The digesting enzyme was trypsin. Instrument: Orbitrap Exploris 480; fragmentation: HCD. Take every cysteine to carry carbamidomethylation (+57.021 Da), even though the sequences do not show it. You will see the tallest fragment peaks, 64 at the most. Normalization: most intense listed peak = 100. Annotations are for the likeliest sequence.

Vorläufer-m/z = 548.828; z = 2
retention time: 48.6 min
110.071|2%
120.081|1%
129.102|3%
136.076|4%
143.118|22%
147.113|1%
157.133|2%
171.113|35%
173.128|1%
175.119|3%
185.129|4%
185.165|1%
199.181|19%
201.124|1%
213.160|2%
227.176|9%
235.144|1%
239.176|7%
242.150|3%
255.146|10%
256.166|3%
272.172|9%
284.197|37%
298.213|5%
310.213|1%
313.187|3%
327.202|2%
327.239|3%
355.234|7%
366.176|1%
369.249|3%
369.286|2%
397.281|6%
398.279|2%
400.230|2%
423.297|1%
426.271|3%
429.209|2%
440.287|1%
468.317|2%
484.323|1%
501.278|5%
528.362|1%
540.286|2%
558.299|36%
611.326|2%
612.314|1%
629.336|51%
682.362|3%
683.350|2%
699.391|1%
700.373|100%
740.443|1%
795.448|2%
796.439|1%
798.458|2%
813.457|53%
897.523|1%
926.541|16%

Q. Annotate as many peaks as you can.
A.
175.119	y_1 +R
272.172	y_2 +P
400.230	y_3 +Q
501.278	y_4 +T
558.299	y_5 +G
629.336	y_6 +A
700.373	y_7 +A
813.457	y_8 +I
926.541	y_9 +I
171.113	b_2 +AV
284.197	b_3 +I
397.281	b_4 +I
468.317	b_5 +A
255.146	y_2-17
540.286	y_5-18
611.326	y_6-18
612.314	y_6-17
682.362	y_7-18
683.350	y_7-17
795.448	y_8-18
143.118	a_2
369.286	a_4
157.133	int IA-28
185.129	int IA
185.165	int VI-28
199.181	int II-28
213.160	int VI
227.176	int II
256.166	int IAA
298.213	int IIA
313.187	int IAAG
369.249	int IIAA

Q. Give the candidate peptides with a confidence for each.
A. AVIIAAGTQPR
Conf.: confident, 99%

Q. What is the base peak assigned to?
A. Ion y_7 is the peak at m/z 700.373: the last 7 residues (AAGTQPR), charge 1+.